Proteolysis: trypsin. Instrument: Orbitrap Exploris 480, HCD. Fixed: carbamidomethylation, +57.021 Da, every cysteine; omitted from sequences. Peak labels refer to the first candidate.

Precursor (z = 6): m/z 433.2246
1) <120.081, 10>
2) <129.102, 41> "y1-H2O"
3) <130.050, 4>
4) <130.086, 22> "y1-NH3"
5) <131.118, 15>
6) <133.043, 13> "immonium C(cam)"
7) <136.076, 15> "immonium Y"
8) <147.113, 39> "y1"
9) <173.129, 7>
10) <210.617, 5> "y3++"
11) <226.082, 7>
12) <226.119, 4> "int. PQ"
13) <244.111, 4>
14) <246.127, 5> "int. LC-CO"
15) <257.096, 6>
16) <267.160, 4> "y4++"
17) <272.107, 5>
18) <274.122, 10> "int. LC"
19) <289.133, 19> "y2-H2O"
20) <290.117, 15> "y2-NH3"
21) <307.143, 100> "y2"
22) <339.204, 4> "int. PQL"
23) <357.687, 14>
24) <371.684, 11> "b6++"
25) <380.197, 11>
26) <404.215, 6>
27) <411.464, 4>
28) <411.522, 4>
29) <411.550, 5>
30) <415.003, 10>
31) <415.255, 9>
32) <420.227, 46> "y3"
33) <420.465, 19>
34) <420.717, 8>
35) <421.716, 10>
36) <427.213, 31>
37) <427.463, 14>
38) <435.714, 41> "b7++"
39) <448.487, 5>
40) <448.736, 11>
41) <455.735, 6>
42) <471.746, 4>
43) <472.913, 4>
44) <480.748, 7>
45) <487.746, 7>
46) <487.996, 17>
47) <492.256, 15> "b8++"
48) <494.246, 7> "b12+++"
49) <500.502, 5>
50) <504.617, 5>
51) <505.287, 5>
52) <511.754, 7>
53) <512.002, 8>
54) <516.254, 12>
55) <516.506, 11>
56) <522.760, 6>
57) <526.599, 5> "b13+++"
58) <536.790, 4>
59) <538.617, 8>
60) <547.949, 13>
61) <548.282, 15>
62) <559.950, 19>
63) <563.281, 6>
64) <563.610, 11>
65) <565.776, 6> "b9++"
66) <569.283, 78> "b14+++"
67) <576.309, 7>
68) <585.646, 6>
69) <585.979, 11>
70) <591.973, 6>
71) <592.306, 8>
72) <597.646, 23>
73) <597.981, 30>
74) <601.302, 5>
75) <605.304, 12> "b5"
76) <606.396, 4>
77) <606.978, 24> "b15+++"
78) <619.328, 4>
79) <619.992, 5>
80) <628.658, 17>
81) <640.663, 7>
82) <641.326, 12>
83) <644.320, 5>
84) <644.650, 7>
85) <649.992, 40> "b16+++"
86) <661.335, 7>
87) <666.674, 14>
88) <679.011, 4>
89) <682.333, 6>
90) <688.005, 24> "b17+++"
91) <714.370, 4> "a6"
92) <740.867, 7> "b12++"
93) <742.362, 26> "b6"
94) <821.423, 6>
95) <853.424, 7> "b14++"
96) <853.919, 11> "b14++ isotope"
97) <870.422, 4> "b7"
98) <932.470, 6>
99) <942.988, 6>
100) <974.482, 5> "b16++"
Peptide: ADRVYHQLM[Oxidation]GHRPQLENLLCK [very high, 99%]
Modifications: oxidation on M9; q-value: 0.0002; Measured neutral mass: 2593.304 Da; Residues whose order the peaks leave open: A1-Y5, G10-R12